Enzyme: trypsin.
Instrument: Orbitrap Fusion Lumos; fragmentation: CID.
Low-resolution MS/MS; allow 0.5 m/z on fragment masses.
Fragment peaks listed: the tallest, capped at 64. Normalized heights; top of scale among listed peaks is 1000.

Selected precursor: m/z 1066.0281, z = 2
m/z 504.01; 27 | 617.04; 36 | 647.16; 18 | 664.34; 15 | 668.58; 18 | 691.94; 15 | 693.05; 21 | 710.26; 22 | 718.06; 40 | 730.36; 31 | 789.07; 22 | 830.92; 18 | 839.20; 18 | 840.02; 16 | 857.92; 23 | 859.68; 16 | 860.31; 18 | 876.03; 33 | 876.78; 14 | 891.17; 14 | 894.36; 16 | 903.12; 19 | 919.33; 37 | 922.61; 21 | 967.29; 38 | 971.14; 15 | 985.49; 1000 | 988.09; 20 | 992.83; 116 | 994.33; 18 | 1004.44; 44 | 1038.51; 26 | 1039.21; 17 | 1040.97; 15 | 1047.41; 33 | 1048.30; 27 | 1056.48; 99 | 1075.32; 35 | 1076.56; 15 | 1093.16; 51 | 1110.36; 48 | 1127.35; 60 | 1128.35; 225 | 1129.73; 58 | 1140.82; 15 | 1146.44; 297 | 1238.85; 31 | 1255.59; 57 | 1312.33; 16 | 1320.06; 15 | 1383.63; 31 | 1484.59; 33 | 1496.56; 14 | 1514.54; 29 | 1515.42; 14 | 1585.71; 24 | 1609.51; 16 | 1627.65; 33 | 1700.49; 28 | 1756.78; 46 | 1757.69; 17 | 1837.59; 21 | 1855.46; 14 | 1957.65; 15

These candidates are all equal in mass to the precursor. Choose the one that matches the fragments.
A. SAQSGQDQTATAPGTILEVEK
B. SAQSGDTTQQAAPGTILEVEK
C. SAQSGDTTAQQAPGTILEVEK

SAQSGDTTQQAAPGTILEVEK, listed as B.

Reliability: 0.99
Assigned peaks:
985.49  y9
1146.44  b12
1128.35  b12-H2O
1056.48  y10
1255.59  y12
1756.78  b18
1004.44  b10
1075.32  b11
1627.65  b17
1484.59  y14
1047.41  a11
1383.63  y13
730.36  y6
1514.54  b16
504.01  y4
1038.51  y10-H2O
1585.71  y15
647.16  b7
1496.56  b16-H2O
1515.42  b16 13C